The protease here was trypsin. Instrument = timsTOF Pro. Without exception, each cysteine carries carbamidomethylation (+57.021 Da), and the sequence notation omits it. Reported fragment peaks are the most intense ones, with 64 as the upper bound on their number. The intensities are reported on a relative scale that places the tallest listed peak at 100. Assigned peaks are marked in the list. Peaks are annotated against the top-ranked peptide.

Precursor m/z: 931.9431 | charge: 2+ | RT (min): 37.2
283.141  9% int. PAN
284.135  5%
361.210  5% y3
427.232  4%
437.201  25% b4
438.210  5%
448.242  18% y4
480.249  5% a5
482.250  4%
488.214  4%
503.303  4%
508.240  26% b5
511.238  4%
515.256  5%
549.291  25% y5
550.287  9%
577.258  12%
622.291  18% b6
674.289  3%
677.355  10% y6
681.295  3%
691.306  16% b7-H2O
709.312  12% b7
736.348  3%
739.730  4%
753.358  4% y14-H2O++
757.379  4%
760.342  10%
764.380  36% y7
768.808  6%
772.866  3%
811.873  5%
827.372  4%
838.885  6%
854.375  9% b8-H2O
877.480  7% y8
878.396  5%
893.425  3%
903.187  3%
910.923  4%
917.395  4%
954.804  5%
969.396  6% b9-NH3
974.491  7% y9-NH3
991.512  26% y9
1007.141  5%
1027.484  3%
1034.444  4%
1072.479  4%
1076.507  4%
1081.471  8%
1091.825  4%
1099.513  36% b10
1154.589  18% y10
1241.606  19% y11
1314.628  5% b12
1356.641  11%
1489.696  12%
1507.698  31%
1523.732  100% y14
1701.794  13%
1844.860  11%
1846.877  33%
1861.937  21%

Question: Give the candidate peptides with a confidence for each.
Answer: (pyro)-QLDPANSYNLSQTSVDK
Certainty: 99%

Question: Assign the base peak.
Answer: m/z 1523.732 is assigned as y14, that is, the last 14 residues (PANSYNLSQTSVDK), charge 1+.

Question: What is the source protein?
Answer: TonB-dependent siderophore receptor (Fjoh_2282, A5FHK9), residues 487 to 503.